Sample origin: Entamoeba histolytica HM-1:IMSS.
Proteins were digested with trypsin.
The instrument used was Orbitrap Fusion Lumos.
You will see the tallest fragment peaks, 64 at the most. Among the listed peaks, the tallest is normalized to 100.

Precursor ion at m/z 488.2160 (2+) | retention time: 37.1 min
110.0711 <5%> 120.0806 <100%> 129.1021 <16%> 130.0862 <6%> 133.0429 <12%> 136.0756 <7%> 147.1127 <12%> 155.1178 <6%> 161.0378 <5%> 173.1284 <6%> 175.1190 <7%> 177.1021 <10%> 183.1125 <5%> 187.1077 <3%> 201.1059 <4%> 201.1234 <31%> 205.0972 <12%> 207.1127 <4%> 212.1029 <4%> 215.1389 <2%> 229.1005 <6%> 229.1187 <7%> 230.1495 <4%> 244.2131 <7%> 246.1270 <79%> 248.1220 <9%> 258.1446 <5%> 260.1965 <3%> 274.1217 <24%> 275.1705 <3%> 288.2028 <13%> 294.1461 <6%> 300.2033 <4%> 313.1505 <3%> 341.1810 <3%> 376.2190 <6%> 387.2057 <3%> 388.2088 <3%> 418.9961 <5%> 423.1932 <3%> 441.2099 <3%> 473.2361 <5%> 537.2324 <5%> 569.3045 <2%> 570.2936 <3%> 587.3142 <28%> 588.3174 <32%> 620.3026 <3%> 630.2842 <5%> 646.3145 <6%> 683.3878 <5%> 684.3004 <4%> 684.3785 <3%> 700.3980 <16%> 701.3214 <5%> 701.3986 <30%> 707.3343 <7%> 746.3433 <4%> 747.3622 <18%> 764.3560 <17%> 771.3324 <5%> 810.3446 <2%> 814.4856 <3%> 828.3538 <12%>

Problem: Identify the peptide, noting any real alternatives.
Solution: FGSFNEM[Oxidation]K - near certain

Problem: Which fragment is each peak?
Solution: 147.1127 is y1 +K | 294.1461 is y2 +M[Oxidation] | 423.1932 is y3 +E | 537.2324 is y4 +N | 684.3004 is y5 +F | 771.3324 is y6 +S | 828.3538 is y7 +G | 205.0972 is b2 +FG | 129.1021 is y1-18 | 130.0862 is y1-17 | 230.1495 is y2-64 | 473.2361 is y4-64 | 620.3026 is y5-64 | 707.3343 is y6-64 | 764.3560 is y7-64 | 810.3446 is y7-18 | 177.1021 is a2 | 120.0806 is imm. F
Likely interfering peptide: C[Carbamidomethyl]ILPNTQK (2+), giving 274.1217 is b2 | 275.1705 is y2 | 376.2190 is y3 | 387.2057 is b3 | 587.3142 is y5 | 700.3980 is y6